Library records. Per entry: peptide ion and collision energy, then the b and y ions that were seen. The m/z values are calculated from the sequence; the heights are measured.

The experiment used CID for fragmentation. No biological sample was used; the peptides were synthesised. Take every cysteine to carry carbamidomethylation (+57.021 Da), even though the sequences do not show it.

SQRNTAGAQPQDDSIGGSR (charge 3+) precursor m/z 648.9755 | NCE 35
216.098, 9 [b2]
243.625, 3 [b4^2]
245.143, 1 [y5^2]
262.151, 5 [y2]
294.148, 1 [b5^2]
319.172, 35 [y3]
329.667, 9 [b6^2]
346.172, 1 [y7^2]
358.178, 8 [b7^2]
372.199, 13 [b3]
376.194, 169 [y4]
393.696, 77 [b8^2]
457.726, 409 [b9^2]
467.715, 11 [y9^2]
486.242, 11 [b4]
489.278, 43 [y5]
506.252, 15 [b10^2]
516.241, 1000 [y10^2]
570.281, 71 [b11^2]
576.310, 47 [y6]
580.271, 131 [y11^2]
587.290, 43 [b5]
615.789, 13 [y12^2]
627.795, 53 [b12^2]
658.327, 98 [b6]
679.818, 13 [y14^2]
685.308, 39 [b13^2]
691.337, 47 [y7]
715.348, 39 [b7]
728.824, 28 [b14^2]
730.342, 19 [y15^2]
785.366, 108 [b15^2]
786.385, 146 [b8]
787.364, 47 [y16^2]
806.364, 96 [y8]
813.877, 59 [b16^2]
842.388, 12 [b17^2]
914.444, 644 [b9]
934.422, 21 [y9]
1011.497, 1 [b10]
1031.475, 671 [y10]
1139.555, 1 [b11]
1159.534, 15 [y11]
1254.582, 1 [b12]
1287.592, 2 [y13]

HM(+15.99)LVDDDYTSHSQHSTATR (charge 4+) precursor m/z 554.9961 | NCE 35
175.119, 212 [y1]
249.131, 27 [b4^2]
267.472, 18 [y7^3]
268.145, 445 [y5^2]
276.167, 64 [y2]
285.102, 74 [b2]
296.483, 8 [y8^3]
306.644, 3 [b5^2]
336.675, 117 [y6^2]
342.169, 29 [y9^3]
347.204, 92 [y3]
364.158, 20 [b6^2]
371.179, 62 [y10^3]
398.186, 81 [b3]
404.862, 169 [y11^3]
421.671, 34 [b7^2]
444.184, 125 [b11^3]
444.220, 125 [y8^2]
448.251, 329 [y4]
459.216, 661 [y12^3]
473.194, 15 [b12^3]
497.559, 816 [y13^3]
503.203, 70 [b8^2]
512.750, 367 [y9^2]
515.881, 96 [b13^3]
535.283, 476 [y5]
535.901, 589 [y14^3]
561.567, 51 [b14^3]
574.243, 64 [y15^3]
590.578, 262 [b15^3]
597.243, 35 [b10^2]
606.789, 1000 [y11^2]
607.266, 1000 [y16^3]
612.281, 238 [b5]
624.260, 35 [b16^3]
644.961, 195 [y17^3]
647.939, 25 [b17^3]
665.772, 100 [b11^2]
672.342, 113 [y6]
688.321, 535 [y12^2]
709.288, 78 [b12^2]
727.308, 300 [b6]
745.835, 93 [y13^2]
773.317, 280 [b13^2]
800.401, 44 [y7]
803.348, 132 [y14^2]
842.335, 830 [b7]
860.862, 217 [y15^2]
885.363, 71 [b15^2]
887.433, 94 [y8]
971.405, 4 [b17^2]
1005.398, 116 [b8]
1024.492, 2 [y9]
1106.446, 17 [b9]
1193.478, 15 [b10]

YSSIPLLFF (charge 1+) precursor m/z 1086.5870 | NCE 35
313.155, 4 [y2]
338.135, 1 [b3]
426.239, 21 [y3]
451.219, 5 [b4]
539.323, 9 [y4]
548.271, 13 [b5]
636.376, 1000 [y5]
661.356, 64 [b6]
749.460, 37 [y6]
774.440, 128 [b7]
836.492, 18 [y7]
921.508, 128 [b8]
923.524, 2 [y8]

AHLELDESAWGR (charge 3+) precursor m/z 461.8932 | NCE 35
175.119, 9 [y1]
209.103, 76 [b2]
209.614, 76 [y3^2]
226.119, 1 [b4^2]
232.140, 174 [y2]
245.132, 118 [y4^2]
282.661, 5 [b5^2]
288.648, 136 [y5^2]
322.187, 24 [b3]
340.174, 79 [b6^2]
353.169, 54 [y6^2]
404.695, 183 [b7^2]
410.683, 56 [y7^2]
418.220, 1000 [y3]
448.211, 346 [b8^2]
451.230, 64 [b4]
467.225, 7 [y8^2]
483.730, 340 [b9^2]
489.257, 292 [y4]
531.746, 5 [y9^2]
564.314, 73 [b5]
576.289, 344 [y5]
576.770, 344 [b10^2]
588.288, 9 [y10^2]
605.280, 14 [b11^2]
656.818, 2 [y11^2]
679.341, 115 [b6]
705.331, 44 [y6]
808.384, 112 [b7]
820.358, 10 [y7]
895.416, 49 [b8]
933.442, 1 [y8]
966.453, 38 [b9]

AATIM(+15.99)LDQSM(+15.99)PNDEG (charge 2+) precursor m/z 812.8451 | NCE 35
244.129, 2 [b3]
320.109, 9 [y3]
357.213, 15 [b4]
434.152, 8 [y4]
504.249, 32 [b5]
531.205, 865 [y5]
617.333, 91 [b6]
678.240, 106 [y6]
732.360, 90 [b7]
765.272, 110 [y7]
860.418, 99 [b8]
893.331, 74 [y8]
947.450, 78 [b9]
1008.357, 132 [y9]
1094.486, 1000 [b10]
1121.442, 64 [y10]
1191.538, 3 [b11]
1268.477, 66 [y11]
1305.581, 32 [b12]
1381.561, 6 [y12]
1420.608, 31 [b13]
1553.646, 1 [y14]

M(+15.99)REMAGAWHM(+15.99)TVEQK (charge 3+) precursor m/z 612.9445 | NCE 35
217.097, 3 [b3^2]
252.145, 15 [y4^2]
275.171, 143 [y2]
304.144, 7 [b2]
318.136, 6 [b5^2]
376.186, 20 [y6^2]
382.165, 28 [b7^2]
404.214, 32 [y3]
433.186, 8 [b3]
444.716, 219 [y7^2]
475.205, 30 [b8^2]
503.282, 89 [y4]
537.755, 69 [y8^2]
543.734, 335 [b9^2]
564.227, 120 [b4]
573.274, 38 [y9^2]
604.330, 972 [y5]
617.252, 13 [b10^2]
635.264, 52 [b5]
637.303, 20 [y11^2]
692.285, 43 [b6]
717.310, 184 [b12^2]
751.365, 306 [y6]
763.323, 175 [b7]
767.345, 51 [y13^2]
781.831, 1000 [b13^2]
845.860, 387 [b14^2]
888.424, 72 [y7]
949.402, 198 [b8]
1074.504, 14 [y8]
1086.461, 22 [b9]
1202.562, 1 [y10]
1233.496, 1 [b10]

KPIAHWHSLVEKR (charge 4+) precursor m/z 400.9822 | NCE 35
152.111, 17 [y2^2]
170.123, 18 [b3^2]
175.119, 150 [y1]
183.117, 157 [b5^3]
215.475, 7 [y5^3]
226.155, 23 [b2]
244.485, 6 [y6^3]
245.143, 10 [b6^3]
266.166, 250 [y4^2]
274.171, 96 [b5^2]
290.171, 66 [y7^3]
290.829, 12 [b7^3]
303.214, 344 [y2]
319.840, 22 [b8^3]
322.708, 55 [y5^2]
339.239, 35 [b3]
352.198, 1000 [y8^3]
366.224, 267 [y6^2]
367.211, 97 [b6^2]
390.557, 76 [b10^3]
410.276, 60 [b4]
421.563, 75 [y10^3]
432.257, 356 [y3]
433.572, 113 [b11^3]
434.754, 603 [y7^2]
435.740, 117 [b7^2]
459.258, 277 [y11^3]
476.270, 63 [b12^3]
479.256, 122 [b8^2]
527.793, 688 [y8^2]
531.325, 338 [y4]
535.798, 155 [b9^2]
547.335, 184 [b5]
596.323, 108 [y9^2]
631.841, 667 [y10^2]
644.409, 77 [y5]
649.854, 80 [b11^2]
688.383, 212 [y11^2]
713.901, 5 [b12^2]
731.441, 108 [y6]
733.414, 18 [b6]
868.500, 7 [y7]
870.473, 8 [b7]
957.505, 2 [b8]
1054.579, 7 [y8]

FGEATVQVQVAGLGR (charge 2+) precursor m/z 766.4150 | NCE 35
232.140, 56 [y2]
334.140, 49 [b3]
345.224, 56 [y3]
400.243, 11 [y8^2]
402.246, 295 [y4]
405.177, 95 [b4]
464.272, 3 [y9^2]
473.283, 436 [y5]
506.225, 163 [b5]
513.806, 18 [y10^2]
564.330, 33 [y11^2]
572.352, 265 [y6]
599.849, 47 [y12^2]
605.293, 160 [b6]
664.370, 40 [y13^2]
692.881, 38 [y14^2]
700.410, 550 [y7]
733.352, 178 [b7]
799.478, 415 [y8]
832.420, 196 [b8]
927.537, 1000 [y9]
960.479, 134 [b9]
1026.605, 428 [y10]
1059.547, 210 [b10]
1127.653, 268 [y11]
1130.584, 225 [b11]
1187.605, 49 [b12]
1198.690, 92 [y12]
1300.690, 179 [b13]
1357.711, 27 [b14]
1384.754, 1 [y14]

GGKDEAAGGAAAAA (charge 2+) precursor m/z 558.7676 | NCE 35
161.092, 22 [y2]
232.129, 31 [y3]
243.145, 37 [b3]
303.166, 36 [y4]
315.148, 7 [b7^2]
358.172, 37 [b4]
372.170, 11 [b9^2]
374.203, 24 [y5]
407.688, 22 [b10^2]
431.225, 25 [y6]
443.207, 168 [b11^2]
478.725, 701 [b12^2]
487.215, 130 [b5]
488.246, 168 [y7]
501.746, 32 [y12^2]
514.244, 1000 [b13^2]
530.257, 15 [y13^2]
629.289, 329 [b7]
630.321, 283 [y9]
686.310, 76 [b8]
743.332, 46 [b9]
759.363, 16 [y10]
814.369, 138 [b10]
874.390, 29 [y11]
885.406, 181 [b11]
956.443, 314 [b12]
1002.485, 3 [y12]
1027.480, 8 [b13]

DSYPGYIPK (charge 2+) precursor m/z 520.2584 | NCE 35
147.113, 1 [y1]
203.066, 39 [b2]
244.166, 126 [y2]
337.697, 167 [y6^2]
357.250, 47 [y3]
366.130, 117 [b3]
419.229, 319 [y7^2]
463.182, 22 [b4]
520.313, 1 [y4]
577.334, 39 [y5]
674.387, 1000 [y6]
683.267, 35 [b6]
796.351, 143 [b7]
837.451, 133 [y7]
893.404, 8 [b8]
924.483, 2 [y8]

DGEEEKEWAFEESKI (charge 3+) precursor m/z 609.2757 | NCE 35
173.056, 2 [b2]
174.118, 1 [y3^2]
260.197, 18 [y2]
302.098, 23 [b3]
303.161, 4 [y5^2]
344.643, 4 [b6^2]
347.229, 28 [y3]
376.695, 64 [y6^2]
409.164, 7 [b7^2]
412.213, 11 [y7^2]
431.141, 13 [b4]
476.271, 67 [y4]
502.204, 67 [b8^2]
505.253, 13 [y8^2]
537.722, 87 [b9^2]
560.183, 96 [b5]
611.257, 1 [b10^2]
633.822, 18 [y10^2]
675.778, 73 [b11^2]
688.278, 22 [b6]
698.343, 62 [y11^2]
740.299, 66 [b12^2]
752.383, 139 [y6]
762.864, 71 [y12^2]
783.815, 51 [b13^2]
817.321, 37 [b7]
823.420, 41 [y7]
827.386, 45 [y13^2]
847.863, 1000 [b14^2]
1003.400, 27 [b8]
1009.499, 2 [y8]
1074.438, 56 [b9]
1138.542, 1 [y9]
1221.506, 16 [b10]
1350.548, 6 [b11]
1479.591, 3 [b12]
1566.623, 6 [b13]

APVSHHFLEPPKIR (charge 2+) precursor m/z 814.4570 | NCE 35
268.166, 6 [b3]
288.203, 13 [y2]
355.198, 6 [b4]
416.298, 7 [y3]
445.238, 3 [b8^2]
492.257, 58 [b5]
500.303, 3 [y8^2]
513.351, 24 [y4]
558.285, 13 [b10^2]
568.832, 83 [y9^2]
610.404, 1000 [y5]
629.315, 112 [b6]
637.362, 64 [y10^2]
680.878, 233 [y11^2]
727.401, 10 [b13^2]
730.412, 61 [y12^2]
739.446, 126 [y6]
776.384, 113 [b7]
778.938, 46 [y13^2]
852.530, 197 [y7]
889.468, 96 [b8]
999.599, 339 [y8]
1018.510, 594 [b9]
1115.563, 11 [b10]
1136.657, 302 [y9]
1212.616, 1 [b11]
1273.716, 29 [y10]
1340.711, 9 [b12]
1360.748, 50 [y11]
1453.795, 13 [b13]
1459.817, 14 [y12]
1556.870, 1 [y13]

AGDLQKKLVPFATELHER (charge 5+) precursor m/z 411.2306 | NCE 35
129.066, 16 [b2]
175.119, 15 [y1]
185.440, 7 [y4^3]
221.114, 16 [y3^2]
228.454, 3 [y5^3]
244.093, 20 [b3]
262.136, 32 [y6^3]
277.656, 148 [y4^2]
285.508, 2 [b8^3]
285.815, 46 [y7^3]
304.162, 19 [y2]
307.169, 7 [b6^2]
318.531, 56 [b9^3]
334.838, 3 [y8^3]
342.177, 176 [y5^2]
350.882, 325 [b10^3]
357.177, 35 [b4]
367.189, 310 [y9^3]
371.216, 11 [b7^2]
392.701, 439 [y6^2]
399.905, 91 [b11^3]
400.212, 91 [y10^3]
423.584, 52 [b12^3]
427.758, 14 [b8^2]
428.220, 1000 [y7^2]
437.907, 10 [y11^3]
441.220, 38 [y3]
457.266, 16 [b13^3]
477.293, 284 [b9^2]
480.605, 9 [y12^3]
485.235, 52 [b5]
500.280, 13 [b14^3]
501.754, 153 [y8^2]
523.303, 15 [y13^3]
525.819, 203 [b10^2]
550.280, 138 [y9^2]
554.305, 36 [y4]
583.661, 1 [b16^3]
599.353, 153 [b11^2]
599.814, 145 [y10^2]
613.330, 7 [b6]
626.676, 1 [b17^3]
634.872, 42 [b12^2]
656.356, 1 [y11^2]
661.034, 1 [y17^3]
683.347, 19 [y5]
685.396, 15 [b13^2]
741.425, 4 [b7]
749.917, 1 [b14^2]
784.395, 5 [y6]
784.451, 5 [y13^2]
854.509, 1 [b8]
855.432, 1 [y7]
953.578, 1 [b9]

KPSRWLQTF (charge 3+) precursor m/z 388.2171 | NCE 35
157.097, 3 [b3^2]
166.086, 195 [y1]
226.155, 6 [b2]
235.148, 3 [b4^2]
267.134, 91 [y2]
313.187, 7 [b3]
328.187, 3 [b5^2]
384.729, 11 [b6^2]
395.193, 10 [y3]
448.759, 410 [b7^2]
499.283, 1000 [b8^2]
517.775, 3 [y8^2]
694.356, 1 [y5]
768.452, 2 [b6]
896.510, 1 [b7]